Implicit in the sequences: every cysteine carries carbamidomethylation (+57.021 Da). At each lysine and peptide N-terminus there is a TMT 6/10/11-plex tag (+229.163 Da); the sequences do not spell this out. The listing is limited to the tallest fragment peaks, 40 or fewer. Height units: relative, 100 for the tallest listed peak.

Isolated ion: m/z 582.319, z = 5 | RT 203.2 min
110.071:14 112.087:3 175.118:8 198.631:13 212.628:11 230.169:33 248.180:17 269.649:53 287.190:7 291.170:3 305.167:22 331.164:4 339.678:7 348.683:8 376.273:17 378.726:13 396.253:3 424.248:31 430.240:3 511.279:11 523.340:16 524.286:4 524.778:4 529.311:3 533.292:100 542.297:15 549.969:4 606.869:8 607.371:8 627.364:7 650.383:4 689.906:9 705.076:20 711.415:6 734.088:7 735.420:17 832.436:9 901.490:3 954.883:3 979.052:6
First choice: GHNASPGKDEVKPS[Phospho]PDFK picked at isotope +1 (prob. 0.50); GHNAS[Phospho]PGKDEVKPSPDFK picked at isotope +1 (prob. 0.45)
Observed mass: 2906.559 Da (M+1 peak)
What each peak is (first sequence): 269.649 is b3(2+) | 230.169 is tag ion | 424.248 is b2 | 305.167 is b4(2+) | 735.420 is y4 | 376.273 is y1 | 523.340 is y2 | 110.071 is immonium H | 212.628 is b2(2+) | 348.683 is b5(2+) | 339.678 is b5-H2O(2+) | 627.364 is internal PGKD | 287.190 is b1 | 396.253 is a2 | 901.490 is y6-H3PO4

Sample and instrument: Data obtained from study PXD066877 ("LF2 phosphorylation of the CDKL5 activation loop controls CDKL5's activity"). Sample species: Chlamydomonas reinhardtii. Proteins were digested with trypsin. Ion dissociation was performed by HCD.